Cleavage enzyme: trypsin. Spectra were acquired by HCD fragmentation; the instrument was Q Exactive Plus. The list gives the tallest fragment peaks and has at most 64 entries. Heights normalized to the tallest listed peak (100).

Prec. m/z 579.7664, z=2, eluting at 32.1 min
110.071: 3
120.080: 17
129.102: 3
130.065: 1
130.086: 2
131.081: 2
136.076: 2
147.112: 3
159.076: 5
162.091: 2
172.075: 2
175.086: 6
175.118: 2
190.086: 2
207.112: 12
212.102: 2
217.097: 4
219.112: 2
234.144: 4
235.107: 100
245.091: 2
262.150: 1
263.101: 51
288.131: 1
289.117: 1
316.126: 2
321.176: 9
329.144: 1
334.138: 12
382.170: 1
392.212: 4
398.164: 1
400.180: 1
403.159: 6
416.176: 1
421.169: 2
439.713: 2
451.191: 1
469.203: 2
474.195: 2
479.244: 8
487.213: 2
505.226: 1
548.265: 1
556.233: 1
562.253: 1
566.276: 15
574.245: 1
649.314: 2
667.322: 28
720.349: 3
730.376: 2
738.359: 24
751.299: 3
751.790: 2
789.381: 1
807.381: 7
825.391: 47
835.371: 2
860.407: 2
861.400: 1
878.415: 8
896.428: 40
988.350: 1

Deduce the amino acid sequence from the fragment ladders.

From precursor m/z 579.7664 and charge 2+, the neutral mass comes to 1157.518 Da.

y ions in order from the C-terminus, measured from water plus a proton (19.018):
y1 147.112: +128.094 = K
y2 234.144: +87.032 = S
y3 321.176: +87.032 = S
y4 392.212: +71.036 = A
y5 479.244: +87.032 = S
y6 566.276: +87.032 = S
y7 667.322: +101.046 = T
y8 738.359: +71.037 = A
y9 825.391: +87.032 = S
y10 896.428: +71.037 = A
From the final y ion to the whole peptide (MH+): 262.10 = a gap, perhaps D + F, or M + M

b series, read from the N-terminus, beginning at a proton (1.007):
b2 263.101: +262.094 = a gap, perhaps D + F, or M + M
b3 334.138: +71.037 = A
b4 421.169: +87.031 = S

That gives <262.094>ASATSSASSK; these steps do not settle the rest.

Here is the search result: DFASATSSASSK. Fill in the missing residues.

The gap of 262.094 is DF, calculated 262.095.
The peptide's calculated mass is 1157.520 Da.

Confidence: 99%
Peak assignments: 147.112 (y1+), 234.144 (y2+), 321.176 (y3+), 392.212 (y4+), 479.244 (y5+), 566.276 (y6+), 667.322 (y7+), 738.359 (y8+), 825.391 (y9+), 896.428 (y10+), 263.101 (b2+), 334.138 (b3+), 421.169 (b4+), 129.102 (y1-H2O+), 130.086 (y1-NH3+), 548.265 (y6-H2O+), 649.314 (y7-H2O+), 720.349 (y8-H2O+), 807.381 (y9-H2O+), 878.415 (y10-H2O+), 439.713 (y10-H2O++), 245.091 (b2-H2O+), 316.126 (b3-H2O+), 403.159 (b4-H2O+), 474.195 (b5-H2O+), 235.107 (a2+), 131.081 (int. AS-CO), 159.076 (int. AS), 219.112 (int. FA), 120.080 (F immonium)